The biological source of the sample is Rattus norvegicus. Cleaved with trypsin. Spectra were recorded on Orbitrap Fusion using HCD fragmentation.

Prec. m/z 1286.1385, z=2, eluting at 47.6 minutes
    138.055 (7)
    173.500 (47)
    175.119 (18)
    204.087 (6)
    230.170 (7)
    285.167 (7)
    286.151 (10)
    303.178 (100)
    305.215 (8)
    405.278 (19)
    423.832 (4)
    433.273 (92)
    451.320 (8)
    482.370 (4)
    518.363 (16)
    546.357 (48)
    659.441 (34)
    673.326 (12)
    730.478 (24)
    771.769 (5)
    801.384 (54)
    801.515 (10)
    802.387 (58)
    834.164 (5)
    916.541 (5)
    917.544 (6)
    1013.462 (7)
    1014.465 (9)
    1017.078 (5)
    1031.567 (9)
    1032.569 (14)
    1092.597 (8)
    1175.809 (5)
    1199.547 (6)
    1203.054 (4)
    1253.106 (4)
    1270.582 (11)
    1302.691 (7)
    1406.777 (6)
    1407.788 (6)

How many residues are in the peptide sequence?
Peptide length = 23 residues.

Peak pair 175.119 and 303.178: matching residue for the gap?
They sit 128.059 apart, and that matches glutamine (Q) (residue mass 128.059).

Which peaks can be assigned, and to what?
* 175.119 = y(1) +R
* 303.178 = y(2) +Q
* 673.326 = y(6)
* 801.384 = y(8) +GA
* 1013.462 = y(10) +PD
* 433.273 = b(1) +(+304.21)-Q
* 546.357 = b(2) +I
* 659.441 = b(3) +L
* 730.478 = b(4) +A
* 801.515 = b(5) +A
* 916.541 = b(6) +D
* 1031.567 = b(7) +D
* 1302.691 = b(10) +VGD
* 285.167 = y(2)-H2O
* 286.151 = y(2)-NH3
* 405.278 = a(1)
* 518.363 = a(2)
* 305.215 = whole tag

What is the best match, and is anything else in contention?
(+304.21)-QILAADDVGDAGQPDGAGPTDQR
Conf.: near certain
Lower-ranked matches: none found